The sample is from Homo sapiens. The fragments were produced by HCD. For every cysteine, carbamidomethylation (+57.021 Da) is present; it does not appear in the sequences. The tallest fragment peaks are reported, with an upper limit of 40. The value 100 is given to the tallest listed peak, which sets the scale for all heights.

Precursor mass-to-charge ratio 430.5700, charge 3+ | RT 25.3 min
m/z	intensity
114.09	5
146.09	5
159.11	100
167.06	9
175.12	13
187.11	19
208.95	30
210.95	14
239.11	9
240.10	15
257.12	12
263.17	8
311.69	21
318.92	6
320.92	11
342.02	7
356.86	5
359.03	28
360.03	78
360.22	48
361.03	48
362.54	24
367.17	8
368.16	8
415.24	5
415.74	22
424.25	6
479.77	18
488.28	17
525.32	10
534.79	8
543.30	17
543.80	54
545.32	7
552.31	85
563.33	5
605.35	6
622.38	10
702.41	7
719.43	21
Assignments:
a2 159.11
y1 175.12
b2 187.11
internal QQ 257.12
y4^2+ 263.17
y5^2+ 311.69
y6^2+ 360.22
y7-17^2+ 415.74
y7^2+ 424.25
y8-17^2+ 479.77
y8^2+ 488.28
y4 525.32
y9-17^2+ 543.80
internal PPPPR 545.32
y9^2+ 552.31
y5-17 605.35
y5 622.38
y6-17 702.41
y6 719.43
Hits:
1) SVQQQPPPPRR, probability 90%
Mods: none
Elemental formula: C55H92N20O16
Calculated monoisotopic mass: 1288.7000 Da
Explained intensity: 58%
Bonds covered: 7 of 10
Protein match: Actin nucleation-promoting factor WASL (WASL, O00401)
Residues: 3-13
Precursor neutral mass: 1288.688 Da